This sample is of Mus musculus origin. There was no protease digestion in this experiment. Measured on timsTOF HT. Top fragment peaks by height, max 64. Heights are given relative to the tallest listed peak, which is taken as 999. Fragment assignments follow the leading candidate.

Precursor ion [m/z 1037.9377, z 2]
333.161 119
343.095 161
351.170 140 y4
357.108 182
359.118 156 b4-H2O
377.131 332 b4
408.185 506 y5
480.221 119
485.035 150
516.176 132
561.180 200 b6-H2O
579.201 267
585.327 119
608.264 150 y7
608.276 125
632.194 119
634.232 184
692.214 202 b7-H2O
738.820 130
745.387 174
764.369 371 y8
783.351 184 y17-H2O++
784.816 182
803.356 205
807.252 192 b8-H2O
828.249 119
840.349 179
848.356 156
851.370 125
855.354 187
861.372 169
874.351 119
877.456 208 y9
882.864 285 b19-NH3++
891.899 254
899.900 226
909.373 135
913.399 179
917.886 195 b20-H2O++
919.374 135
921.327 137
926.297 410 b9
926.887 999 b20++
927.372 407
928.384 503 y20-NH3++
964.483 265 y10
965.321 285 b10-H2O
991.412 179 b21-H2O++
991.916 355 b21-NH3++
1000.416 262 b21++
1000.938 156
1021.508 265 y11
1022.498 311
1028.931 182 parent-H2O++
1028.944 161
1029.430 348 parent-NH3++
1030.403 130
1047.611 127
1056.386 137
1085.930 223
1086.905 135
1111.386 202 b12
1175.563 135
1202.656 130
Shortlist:
* SDSSDSMDTGAGSIREAGGAFG, 0.99
Theoretical neutral mass: 2073.8545 Da; Precursor mass error: +3.0 ppm; Bond coverage: 11 of 21; Protein's organism: Mus musculus; Observed mass: 2073.861 Da; Order taken from the database: S1-S4, D5-T9, G10-A11, E16-A17, G19-A20